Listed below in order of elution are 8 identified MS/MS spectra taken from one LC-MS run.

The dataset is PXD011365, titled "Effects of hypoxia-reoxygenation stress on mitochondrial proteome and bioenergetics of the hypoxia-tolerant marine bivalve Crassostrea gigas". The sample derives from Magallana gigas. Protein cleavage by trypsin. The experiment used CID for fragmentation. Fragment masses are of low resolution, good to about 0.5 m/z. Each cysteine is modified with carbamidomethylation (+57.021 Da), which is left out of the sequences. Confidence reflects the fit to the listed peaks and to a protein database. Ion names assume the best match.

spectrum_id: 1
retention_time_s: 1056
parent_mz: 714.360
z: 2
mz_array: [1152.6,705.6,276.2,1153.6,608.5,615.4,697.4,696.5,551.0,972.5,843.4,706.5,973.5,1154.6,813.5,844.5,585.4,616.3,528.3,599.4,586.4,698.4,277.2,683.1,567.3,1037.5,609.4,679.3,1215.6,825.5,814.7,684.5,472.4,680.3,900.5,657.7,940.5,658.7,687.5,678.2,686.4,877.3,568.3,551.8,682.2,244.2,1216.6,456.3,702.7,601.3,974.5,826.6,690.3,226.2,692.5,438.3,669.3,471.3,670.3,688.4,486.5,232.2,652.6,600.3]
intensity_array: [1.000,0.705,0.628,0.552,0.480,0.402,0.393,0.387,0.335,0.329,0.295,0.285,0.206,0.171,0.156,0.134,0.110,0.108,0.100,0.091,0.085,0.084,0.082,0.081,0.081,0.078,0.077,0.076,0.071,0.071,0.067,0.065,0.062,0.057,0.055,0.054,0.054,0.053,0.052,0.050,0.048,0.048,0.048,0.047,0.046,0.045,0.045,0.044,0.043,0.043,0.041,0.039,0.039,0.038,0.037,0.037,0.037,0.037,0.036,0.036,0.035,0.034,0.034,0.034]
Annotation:
m/z 276.2: y2
m/z 438.3: b4-18
m/z 456.3: b4
m/z 528.3: y4
m/z 551.0: y9^2
m/z 567.3: b5-18
m/z 585.4: b5
m/z 599.4: y10-18^2
m/z 608.5: y10^2
m/z 615.4: y5
m/z 616.3: y5 iso1
m/z 686.4: a6
m/z 705.6: parent-18^2
m/z 813.5: b7
m/z 814.7: b7 iso1
m/z 825.5: y7-18
m/z 826.6: y7-18 iso1
m/z 843.4: y7
m/z 844.5: y7 iso1
m/z 900.5: b8
m/z 972.5: y8
m/z 973.5: y8 iso1
m/z 1037.5: b9
m/z 1152.6: b10
m/z 1153.6: b10 iso1
m/z 1215.6: y10
m/z 1216.6: y10 iso1
Assignment: LVDKEEVSHDTR, probability 99%

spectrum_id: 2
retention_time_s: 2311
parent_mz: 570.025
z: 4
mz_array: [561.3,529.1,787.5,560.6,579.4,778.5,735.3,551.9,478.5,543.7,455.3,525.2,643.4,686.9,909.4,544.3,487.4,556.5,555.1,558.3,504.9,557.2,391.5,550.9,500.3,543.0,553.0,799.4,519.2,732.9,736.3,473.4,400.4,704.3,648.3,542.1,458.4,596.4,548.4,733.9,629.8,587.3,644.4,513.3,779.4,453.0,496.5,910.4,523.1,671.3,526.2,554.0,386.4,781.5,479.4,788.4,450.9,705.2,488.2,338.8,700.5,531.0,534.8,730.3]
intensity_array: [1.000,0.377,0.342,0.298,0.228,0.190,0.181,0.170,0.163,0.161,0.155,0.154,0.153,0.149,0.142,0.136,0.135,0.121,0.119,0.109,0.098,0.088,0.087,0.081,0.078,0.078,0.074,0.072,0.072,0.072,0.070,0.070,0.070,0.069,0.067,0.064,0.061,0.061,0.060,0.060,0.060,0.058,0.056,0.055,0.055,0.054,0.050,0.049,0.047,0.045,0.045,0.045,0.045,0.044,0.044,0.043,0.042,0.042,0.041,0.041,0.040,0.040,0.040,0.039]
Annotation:
m/z 487.4: y14^3
m/z 551.9: b11-18^2
m/z 560.6: b11^2
m/z 579.4: y11^2
m/z 643.4: y12^2
m/z 686.9: y13^2
m/z 704.3: b6
m/z 705.2: b6 iso1
m/z 778.5: y16-18^2
m/z 787.5: y16^2
Assignment: KDVETMGGSSQASVEGTTHTVR, probability 90%

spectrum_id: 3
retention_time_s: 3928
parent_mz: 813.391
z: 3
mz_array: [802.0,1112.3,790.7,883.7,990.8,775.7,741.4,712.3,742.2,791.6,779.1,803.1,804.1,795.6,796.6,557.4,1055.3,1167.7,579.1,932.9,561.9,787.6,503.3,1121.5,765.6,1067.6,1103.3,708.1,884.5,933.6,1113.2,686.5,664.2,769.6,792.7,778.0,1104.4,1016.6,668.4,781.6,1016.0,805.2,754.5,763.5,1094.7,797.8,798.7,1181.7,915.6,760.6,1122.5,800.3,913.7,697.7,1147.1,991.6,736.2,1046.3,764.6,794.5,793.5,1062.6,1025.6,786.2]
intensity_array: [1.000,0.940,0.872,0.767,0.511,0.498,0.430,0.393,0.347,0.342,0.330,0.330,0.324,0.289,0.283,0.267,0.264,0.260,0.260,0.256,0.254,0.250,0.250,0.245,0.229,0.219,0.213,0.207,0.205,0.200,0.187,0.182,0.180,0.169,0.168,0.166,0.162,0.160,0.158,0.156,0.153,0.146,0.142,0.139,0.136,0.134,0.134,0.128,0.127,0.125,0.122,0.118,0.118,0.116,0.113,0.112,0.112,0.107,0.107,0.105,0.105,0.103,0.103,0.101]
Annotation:
m/z 557.4: y5
m/z 579.1: y10^2
m/z 668.4: y6-18
m/z 686.5: y6
m/z 708.1: y12^2
m/z 763.5: b13^2
m/z 765.6: y13^2
m/z 775.7: y20^3
m/z 883.7: y15^2
m/z 913.7: y8
m/z 990.8: y17^2
m/z 1025.6: y9-17
m/z 1055.3: y18^2
m/z 1112.3: y19^2
Assignment: NTNEDVHVDEENEVKEPLLSK, probability 99%

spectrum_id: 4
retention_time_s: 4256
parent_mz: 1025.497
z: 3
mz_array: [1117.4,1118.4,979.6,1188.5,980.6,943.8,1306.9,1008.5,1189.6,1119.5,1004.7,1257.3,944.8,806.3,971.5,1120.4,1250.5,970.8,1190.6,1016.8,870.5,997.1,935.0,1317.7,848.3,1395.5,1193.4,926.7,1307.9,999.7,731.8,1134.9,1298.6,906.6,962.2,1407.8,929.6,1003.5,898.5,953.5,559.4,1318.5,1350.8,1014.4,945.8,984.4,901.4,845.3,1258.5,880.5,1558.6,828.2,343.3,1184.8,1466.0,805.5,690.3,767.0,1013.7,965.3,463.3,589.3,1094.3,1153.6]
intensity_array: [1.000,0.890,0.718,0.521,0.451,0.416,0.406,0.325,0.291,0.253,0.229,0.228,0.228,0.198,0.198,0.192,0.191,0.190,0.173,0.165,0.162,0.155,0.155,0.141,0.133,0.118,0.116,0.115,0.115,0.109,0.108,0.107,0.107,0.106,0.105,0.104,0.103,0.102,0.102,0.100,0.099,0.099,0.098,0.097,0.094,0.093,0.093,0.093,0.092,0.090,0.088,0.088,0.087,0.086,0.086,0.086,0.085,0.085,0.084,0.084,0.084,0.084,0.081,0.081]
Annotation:
m/z 463.3: y4
m/z 559.4: y10^2
m/z 690.3: y6
m/z 870.5: b17-18^2
m/z 935.0: b18-18^2
m/z 943.8: b18^2
m/z 979.6: b19^2
m/z 997.1: y19^2
m/z 1117.4: y10
m/z 1118.4: y10 iso1
m/z 1153.6: b11
m/z 1188.5: y11
m/z 1189.6: y11 iso1
m/z 1193.4: b23^2
m/z 1257.3: b24^2
m/z 1306.9: b25^2
m/z 1317.7: y12
m/z 1318.5: y12 iso1
Assignment: SLKPVSNENIASESTSLEAPDSQQVSNDK, probability 90%

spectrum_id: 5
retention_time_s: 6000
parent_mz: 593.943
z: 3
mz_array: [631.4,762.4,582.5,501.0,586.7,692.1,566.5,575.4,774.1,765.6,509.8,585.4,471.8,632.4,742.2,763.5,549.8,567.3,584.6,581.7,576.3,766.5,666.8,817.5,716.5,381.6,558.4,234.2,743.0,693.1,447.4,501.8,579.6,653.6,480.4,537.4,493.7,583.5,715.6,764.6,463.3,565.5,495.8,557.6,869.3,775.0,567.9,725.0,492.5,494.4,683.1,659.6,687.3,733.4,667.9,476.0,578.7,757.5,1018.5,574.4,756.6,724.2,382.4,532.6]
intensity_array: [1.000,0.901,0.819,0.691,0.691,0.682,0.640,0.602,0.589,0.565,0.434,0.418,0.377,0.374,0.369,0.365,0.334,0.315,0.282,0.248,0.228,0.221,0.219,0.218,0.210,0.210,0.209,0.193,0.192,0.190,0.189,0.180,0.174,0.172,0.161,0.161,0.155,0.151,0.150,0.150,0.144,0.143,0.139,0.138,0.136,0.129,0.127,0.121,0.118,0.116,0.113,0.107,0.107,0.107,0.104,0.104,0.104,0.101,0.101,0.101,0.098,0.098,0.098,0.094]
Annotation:
m/z 234.2: y2
m/z 447.4: y8^2
m/z 476.0: y9^2
m/z 501.0: b9-18^2
m/z 509.8: b9^2
m/z 574.4: y5
m/z 575.4: b10^2
m/z 631.4: y6
m/z 632.4: y6 iso1
m/z 683.1: y12^2
m/z 762.4: y7
m/z 763.5: y7 iso1
m/z 774.1: b14^2
m/z 817.5: b15^2
m/z 1018.5: b9
Assignment: DDKGNWNGMMGQLVSK, probability 99%

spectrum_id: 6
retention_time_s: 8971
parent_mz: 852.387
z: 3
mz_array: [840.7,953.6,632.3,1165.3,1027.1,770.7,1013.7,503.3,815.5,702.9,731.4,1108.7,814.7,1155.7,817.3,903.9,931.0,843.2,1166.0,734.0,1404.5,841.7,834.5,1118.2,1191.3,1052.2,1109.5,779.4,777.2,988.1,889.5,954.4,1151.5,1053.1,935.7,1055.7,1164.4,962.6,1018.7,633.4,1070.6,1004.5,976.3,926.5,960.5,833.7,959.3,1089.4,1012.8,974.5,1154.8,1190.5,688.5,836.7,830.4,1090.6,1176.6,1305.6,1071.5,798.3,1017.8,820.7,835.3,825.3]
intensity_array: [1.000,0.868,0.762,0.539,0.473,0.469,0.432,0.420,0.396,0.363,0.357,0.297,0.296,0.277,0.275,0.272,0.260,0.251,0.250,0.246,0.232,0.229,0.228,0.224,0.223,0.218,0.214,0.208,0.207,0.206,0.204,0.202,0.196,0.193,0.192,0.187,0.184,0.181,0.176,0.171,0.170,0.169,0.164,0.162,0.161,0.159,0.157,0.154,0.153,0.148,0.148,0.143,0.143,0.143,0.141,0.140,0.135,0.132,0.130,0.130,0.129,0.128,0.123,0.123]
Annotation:
m/z 503.3: y4
m/z 632.3: y5
m/z 633.4: y5 iso1
m/z 702.9: b13^2
m/z 731.4: y6
m/z 734.0: y13^2
m/z 889.5: y8
m/z 903.9: b17-18^2
m/z 953.6: b18-18^2
m/z 959.3: b9-17
m/z 962.6: b18^2
m/z 976.3: b9
m/z 1004.5: y9
m/z 1027.1: y18^2 or b19^2
m/z 1055.7: y19^2
m/z 1070.6: b20^2
m/z 1089.4: b10
m/z 1151.5: y10
m/z 1190.5: b11
m/z 1305.6: b12
m/z 1404.5: b13
Assignment: SDNEGDTQELTDVFDGTVESLQR, probability 99%

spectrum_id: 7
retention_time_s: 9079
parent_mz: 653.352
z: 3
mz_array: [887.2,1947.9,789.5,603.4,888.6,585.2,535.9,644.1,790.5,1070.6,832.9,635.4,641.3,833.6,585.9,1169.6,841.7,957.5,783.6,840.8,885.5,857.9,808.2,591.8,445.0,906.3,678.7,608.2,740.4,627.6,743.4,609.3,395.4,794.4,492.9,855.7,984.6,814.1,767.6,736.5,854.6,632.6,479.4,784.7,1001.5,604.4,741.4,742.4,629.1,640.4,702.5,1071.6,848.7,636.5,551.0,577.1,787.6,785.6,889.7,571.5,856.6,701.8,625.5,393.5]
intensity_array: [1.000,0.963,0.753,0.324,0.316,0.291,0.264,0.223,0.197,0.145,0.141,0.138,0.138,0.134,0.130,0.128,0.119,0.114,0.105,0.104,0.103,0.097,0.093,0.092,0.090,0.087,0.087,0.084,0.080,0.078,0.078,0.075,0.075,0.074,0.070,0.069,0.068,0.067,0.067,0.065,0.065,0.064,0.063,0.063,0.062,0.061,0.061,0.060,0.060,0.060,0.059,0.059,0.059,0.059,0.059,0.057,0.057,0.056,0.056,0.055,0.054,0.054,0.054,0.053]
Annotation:
m/z 395.4: y6^2
m/z 445.0: y7^2
m/z 479.4: b9^2
m/z 535.9: b10^2
m/z 585.2: b11^2
m/z 603.4: y5
m/z 604.4: y5 iso1
m/z 640.4: y10^2
m/z 678.7: b12^2
m/z 783.6: b14^2
m/z 789.5: y6
m/z 790.5: y6 iso1
m/z 794.4: b8
m/z 832.9: b15^2
m/z 887.2: y15^2
m/z 888.6: y7
m/z 889.7: y7 iso1
m/z 957.5: b9
m/z 1001.5: y8
m/z 1070.6: b10
m/z 1071.6: b10 iso1
m/z 1169.6: b11
Assignment: NAPAPEVDYLVWPIVFK, probability 99%

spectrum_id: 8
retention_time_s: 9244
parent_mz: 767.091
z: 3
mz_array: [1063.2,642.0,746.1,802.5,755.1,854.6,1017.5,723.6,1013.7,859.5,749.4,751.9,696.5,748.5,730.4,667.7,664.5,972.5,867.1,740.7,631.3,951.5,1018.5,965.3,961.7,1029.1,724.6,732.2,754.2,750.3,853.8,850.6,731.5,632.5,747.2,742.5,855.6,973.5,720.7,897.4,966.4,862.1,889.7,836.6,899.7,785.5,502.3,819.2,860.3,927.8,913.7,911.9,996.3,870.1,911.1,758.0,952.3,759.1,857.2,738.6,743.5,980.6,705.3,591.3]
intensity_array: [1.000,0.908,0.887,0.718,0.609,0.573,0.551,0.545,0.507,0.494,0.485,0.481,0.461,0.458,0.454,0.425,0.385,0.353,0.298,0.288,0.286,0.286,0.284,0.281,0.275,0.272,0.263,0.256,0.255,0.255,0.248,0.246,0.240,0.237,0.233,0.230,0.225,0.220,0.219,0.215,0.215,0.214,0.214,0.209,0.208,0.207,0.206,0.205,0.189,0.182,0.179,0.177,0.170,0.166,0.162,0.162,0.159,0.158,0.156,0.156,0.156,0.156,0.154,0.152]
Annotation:
m/z 502.3: y4
m/z 631.3: y5
m/z 642.0: y11^2
m/z 664.5: b12^2
m/z 696.5: b6
m/z 723.6: y12^2
m/z 730.4: y6
m/z 731.5: y6 iso1
m/z 785.5: b14^2
m/z 802.5: y14^2
m/z 854.6: b8
m/z 855.6: b8 iso1
m/z 859.5: y7
m/z 860.3: y7 iso1
m/z 867.1: y15^2
m/z 899.7: b16^2
m/z 972.5: y8
m/z 973.5: y8 iso1
m/z 1013.7: b18^2
m/z 1017.5: b9
m/z 1018.5: b9 iso1
m/z 1063.2: b19^2
Assignment: ILQVLESAYPNVLEVEDLVR, probability 99%